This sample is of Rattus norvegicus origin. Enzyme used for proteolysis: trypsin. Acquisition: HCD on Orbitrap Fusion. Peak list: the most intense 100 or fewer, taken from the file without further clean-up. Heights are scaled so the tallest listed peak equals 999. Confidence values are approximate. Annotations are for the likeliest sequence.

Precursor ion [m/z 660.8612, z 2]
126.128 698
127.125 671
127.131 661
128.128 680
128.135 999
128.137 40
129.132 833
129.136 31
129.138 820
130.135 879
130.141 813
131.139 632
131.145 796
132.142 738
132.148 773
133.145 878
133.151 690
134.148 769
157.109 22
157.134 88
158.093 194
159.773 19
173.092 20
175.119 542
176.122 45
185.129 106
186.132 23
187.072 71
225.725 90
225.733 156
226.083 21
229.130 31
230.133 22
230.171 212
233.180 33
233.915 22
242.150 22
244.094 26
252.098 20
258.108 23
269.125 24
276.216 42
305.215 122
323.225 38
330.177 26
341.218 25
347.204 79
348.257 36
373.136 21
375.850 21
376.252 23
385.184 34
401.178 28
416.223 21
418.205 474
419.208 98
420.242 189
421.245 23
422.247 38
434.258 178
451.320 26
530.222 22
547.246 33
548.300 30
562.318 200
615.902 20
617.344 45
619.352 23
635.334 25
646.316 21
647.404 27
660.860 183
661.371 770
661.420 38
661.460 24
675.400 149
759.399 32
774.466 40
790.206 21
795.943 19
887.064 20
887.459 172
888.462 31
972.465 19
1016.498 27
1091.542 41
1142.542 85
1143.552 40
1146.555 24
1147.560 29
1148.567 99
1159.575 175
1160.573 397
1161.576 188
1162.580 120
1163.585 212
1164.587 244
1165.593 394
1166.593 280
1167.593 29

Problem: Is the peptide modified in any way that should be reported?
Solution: Yes, the peptide bears a TMTpro tag on the N-terminus.

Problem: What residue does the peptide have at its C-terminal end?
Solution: That is arginine (R).

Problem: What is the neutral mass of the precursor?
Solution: From (m/z − 1.00728) × 2 we get 1319.708 Da.

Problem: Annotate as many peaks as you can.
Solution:
- y1 +R, 175.119
- y4 +GGE, 418.205
- y5 +E, 547.246
- y6 +V, 646.316
- y7 +L, 759.399
- y8 +Q, 887.459
- b1 +(tmtpro)-E, 434.258
- b2 +Q, 562.318
- b3 +L, 675.400
- b4 +V, 774.466
- y1-H2O, 157.109
- y1-NH3, 158.093
- y4-NH3, 401.178
- y5-NH3, 530.222
- a3, 647.404
- parent++, 660.860
- int(EGG-H2O), 226.083
- int(EGG), 244.094
- int(QLV), 341.218
- int(EGGE), 373.136
- cleaved tag, 305.215
- tag reporter, 126.128
- tag reporter, 127.125
- tag reporter, 127.131
- tag reporter, 128.128
- tag reporter, 128.135
- tag reporter, 128.137
- tag reporter, 129.132
- tag reporter, 129.136
- tag reporter, 129.138
- tag reporter, 130.135
- tag reporter, 130.141
- tag reporter, 131.139
- tag reporter, 131.145
- tag reporter, 132.142
- tag reporter, 132.148
- tag reporter, 133.145
- tag reporter, 133.151
- tag reporter, 134.148
- y1 isotope, 176.122
- y4 isotope, 419.208
- y8 isotope, 888.462

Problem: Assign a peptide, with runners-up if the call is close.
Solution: (tmtpro)-EQLVEGGER [0.99]

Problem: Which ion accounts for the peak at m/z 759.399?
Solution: The ion observed at m/z 759.399 is y7. It represents the last 7 residues (LVEGGER), charge 1+.